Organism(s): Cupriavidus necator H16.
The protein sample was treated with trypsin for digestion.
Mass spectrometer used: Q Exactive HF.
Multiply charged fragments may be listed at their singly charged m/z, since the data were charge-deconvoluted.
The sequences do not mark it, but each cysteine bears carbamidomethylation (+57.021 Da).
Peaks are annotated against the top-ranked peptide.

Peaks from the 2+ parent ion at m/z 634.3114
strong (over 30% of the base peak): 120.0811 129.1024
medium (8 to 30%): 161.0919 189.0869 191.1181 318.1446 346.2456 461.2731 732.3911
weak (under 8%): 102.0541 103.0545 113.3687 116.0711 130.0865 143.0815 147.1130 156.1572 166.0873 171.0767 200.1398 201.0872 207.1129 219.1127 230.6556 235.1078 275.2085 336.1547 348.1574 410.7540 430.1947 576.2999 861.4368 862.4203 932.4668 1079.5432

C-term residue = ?
Residue: lysine (K).

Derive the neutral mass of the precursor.
By the relation M = (m/z − 1.00728) × 2, M is 1266.608 Da.

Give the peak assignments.
147.1130 (y1) | 275.2085 (y2) | 346.2456 (y3) | 461.2731 (y4) | 576.2999 (y5) | 732.3911 (y7) | 861.4368 (y8) | 932.4668 (y9) | 1079.5432 (y10) | 189.0869 (b2) | 336.1547 (b3) | 129.1024 (y1-H2O) | 130.0865 (y1-NH3) | 171.0767 (b2-H2O) | 318.1446 (b3-H2O) | 161.0919 (a2) | 191.1181 (internal FA-CO) | 200.1398 (internal AK) | 201.0872 (internal AE) | 207.1129 (internal SF-CO) | 219.1127 (internal FA) | 235.1078 (internal SF) | 348.1574 (internal FAE) | 430.1947 (internal DN(+0.98)AK) | 102.0541 (immonium E) | 120.0811 (immonium F)

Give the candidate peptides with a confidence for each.
TSFAEGVDN(+0.98)AKK
Match probability: 0.99
Close rivals: none

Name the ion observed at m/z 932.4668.
m/z 932.4668 corresponds to y9, i.e. the last 9 residues (AEGVDNAKK), charge 1+.

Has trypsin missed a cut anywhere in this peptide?
1, after K11.